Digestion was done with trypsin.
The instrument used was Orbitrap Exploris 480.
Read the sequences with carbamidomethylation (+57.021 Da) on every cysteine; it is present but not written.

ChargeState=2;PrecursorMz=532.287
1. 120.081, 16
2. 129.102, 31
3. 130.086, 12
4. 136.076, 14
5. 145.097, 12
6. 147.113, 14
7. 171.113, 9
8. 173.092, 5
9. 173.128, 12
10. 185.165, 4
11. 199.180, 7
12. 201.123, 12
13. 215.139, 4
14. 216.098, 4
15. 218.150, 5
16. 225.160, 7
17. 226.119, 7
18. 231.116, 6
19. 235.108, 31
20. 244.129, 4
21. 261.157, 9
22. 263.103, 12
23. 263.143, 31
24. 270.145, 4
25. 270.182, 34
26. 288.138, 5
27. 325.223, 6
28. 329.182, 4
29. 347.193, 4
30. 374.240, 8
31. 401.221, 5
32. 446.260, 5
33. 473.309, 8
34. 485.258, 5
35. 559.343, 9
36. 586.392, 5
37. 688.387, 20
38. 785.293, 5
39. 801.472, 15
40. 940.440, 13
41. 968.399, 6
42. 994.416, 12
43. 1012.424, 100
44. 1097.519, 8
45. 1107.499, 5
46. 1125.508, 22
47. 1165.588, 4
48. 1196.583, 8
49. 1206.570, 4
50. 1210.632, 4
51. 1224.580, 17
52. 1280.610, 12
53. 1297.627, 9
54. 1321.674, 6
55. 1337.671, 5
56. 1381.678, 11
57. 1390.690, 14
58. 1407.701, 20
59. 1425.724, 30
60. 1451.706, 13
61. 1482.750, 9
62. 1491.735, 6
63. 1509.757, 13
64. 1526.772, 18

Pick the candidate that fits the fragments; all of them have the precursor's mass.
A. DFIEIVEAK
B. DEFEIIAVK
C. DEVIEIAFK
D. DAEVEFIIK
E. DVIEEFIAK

A

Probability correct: 0.99
Peak annotations: {"Imm-F": 120.081, "y1-18": 129.102, "y1-17": 130.086, "y1": 147.113, "y2-17": 201.123, "y2": 218.150, "a2": 235.108, "b2": 263.103, "y3-18": 329.182, "y3": 347.193, "y4": 446.260, "y5": 559.343, "y6": 688.387, "y7": 801.472}